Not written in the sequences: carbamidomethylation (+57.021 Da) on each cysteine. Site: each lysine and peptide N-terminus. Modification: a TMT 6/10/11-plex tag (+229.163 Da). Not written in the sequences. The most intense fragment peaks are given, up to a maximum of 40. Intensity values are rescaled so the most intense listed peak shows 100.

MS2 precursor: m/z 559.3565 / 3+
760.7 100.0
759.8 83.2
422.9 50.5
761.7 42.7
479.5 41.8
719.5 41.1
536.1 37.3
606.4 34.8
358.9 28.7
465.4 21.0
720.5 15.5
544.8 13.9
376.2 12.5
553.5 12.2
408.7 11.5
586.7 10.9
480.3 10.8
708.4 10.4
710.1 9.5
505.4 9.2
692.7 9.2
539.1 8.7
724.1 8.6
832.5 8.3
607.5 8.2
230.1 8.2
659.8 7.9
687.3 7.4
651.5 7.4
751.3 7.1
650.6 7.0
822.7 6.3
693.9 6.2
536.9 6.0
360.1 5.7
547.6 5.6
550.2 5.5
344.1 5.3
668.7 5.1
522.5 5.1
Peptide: KEQILTEK (firm)
Modified residues: only the fixed ones | Intensity explained: 42% | Backbone bonds with an ion: 6 of 7 | Protein match: Protein AHNAK2 (AHNAK2, Q8IVF2) | Precursor neutral mass: 1675.048 Da | Residues whose order the peaks leave open: K1-E2
Fragment annotation:
358.9: b2^2+
376.2: y1
422.9: b3^2+
479.5: b4^2+
505.4: y2
536.1: b5^2+
553.5: precursor-H2O^3+
586.7: b6^2+
606.4: y3
607.5: y3 isotope
719.5: y4
720.5: y4 isotope
832.5: y5

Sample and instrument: Organism of origin: Homo sapiens. Cleavage enzyme: trypsin. The peptide ions were fragmented by CID; the mass spectrometer was Orbitrap Fusion. Fragment masses are of low resolution, good to about 0.5 m/z.